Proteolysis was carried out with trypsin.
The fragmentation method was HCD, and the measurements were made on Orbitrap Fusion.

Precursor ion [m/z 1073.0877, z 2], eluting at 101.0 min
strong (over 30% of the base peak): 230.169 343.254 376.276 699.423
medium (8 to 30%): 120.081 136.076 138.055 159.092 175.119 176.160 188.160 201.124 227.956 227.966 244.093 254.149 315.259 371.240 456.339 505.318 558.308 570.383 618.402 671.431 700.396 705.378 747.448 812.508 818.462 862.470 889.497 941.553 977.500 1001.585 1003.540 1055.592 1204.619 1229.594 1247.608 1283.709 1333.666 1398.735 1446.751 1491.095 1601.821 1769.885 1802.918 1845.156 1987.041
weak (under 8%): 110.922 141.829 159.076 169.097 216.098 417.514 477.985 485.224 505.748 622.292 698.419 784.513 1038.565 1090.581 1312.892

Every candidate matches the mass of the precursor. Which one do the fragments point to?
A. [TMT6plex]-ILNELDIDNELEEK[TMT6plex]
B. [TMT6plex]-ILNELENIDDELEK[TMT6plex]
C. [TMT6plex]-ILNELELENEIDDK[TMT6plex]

[TMT6plex]-ILNELENIDDELEK[TMT6plex], listed as B. The b and y ions that match come to 13 for A, 21 for B and 12 for C.

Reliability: 99%
Peak annotations: internal NE-CO (216.098), intact tag (230.169), internal NE (244.093), a1 (315.259), b1 (343.254), y1 (376.276), b2 (456.339), y2 (505.318), b3 (570.383), y3 (618.402), a4 (671.431), b4 (699.423), y4 (747.448), a5 (784.513), b5 (812.508), y5 (862.470), b6 (941.553), y6 (977.500), b7-NH3 (1038.565), b7 (1055.592), y7 (1090.581), y8 (1204.619), b9 (1283.709), y9 (1333.666), b10 (1398.735), y10 (1446.751), b13 (1769.885), y13 (1802.918)